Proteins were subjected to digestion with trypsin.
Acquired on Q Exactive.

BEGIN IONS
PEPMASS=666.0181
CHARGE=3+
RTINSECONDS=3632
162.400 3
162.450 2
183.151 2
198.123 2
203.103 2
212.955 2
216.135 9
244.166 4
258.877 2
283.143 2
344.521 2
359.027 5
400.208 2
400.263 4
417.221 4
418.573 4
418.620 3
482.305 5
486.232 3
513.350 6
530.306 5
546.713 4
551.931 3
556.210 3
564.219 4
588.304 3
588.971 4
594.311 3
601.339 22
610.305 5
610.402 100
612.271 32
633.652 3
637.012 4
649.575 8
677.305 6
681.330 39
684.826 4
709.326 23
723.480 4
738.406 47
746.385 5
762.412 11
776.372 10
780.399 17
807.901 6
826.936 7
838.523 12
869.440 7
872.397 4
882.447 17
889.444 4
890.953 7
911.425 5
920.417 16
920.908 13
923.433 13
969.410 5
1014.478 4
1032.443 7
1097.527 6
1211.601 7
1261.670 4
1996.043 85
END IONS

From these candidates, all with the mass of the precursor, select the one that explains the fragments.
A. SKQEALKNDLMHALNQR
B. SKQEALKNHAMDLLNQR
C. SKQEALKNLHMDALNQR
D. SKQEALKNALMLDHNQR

The answer is A. How many b and y ions does each candidate match? 10 for A, 8 for B, 8 for C and 6 for D.

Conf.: high
Annotated peaks:
198.123	b2-18
216.135	b2
417.221	y3
530.306	y4
594.311	y15^3+
601.339	y5
637.012	y16^3+
738.406	y6
762.412	y13^2+
826.936	y14^2+
869.440	y7
882.447	y15-17^2+
890.953	y15^2+
1211.601	y10
1996.043	parent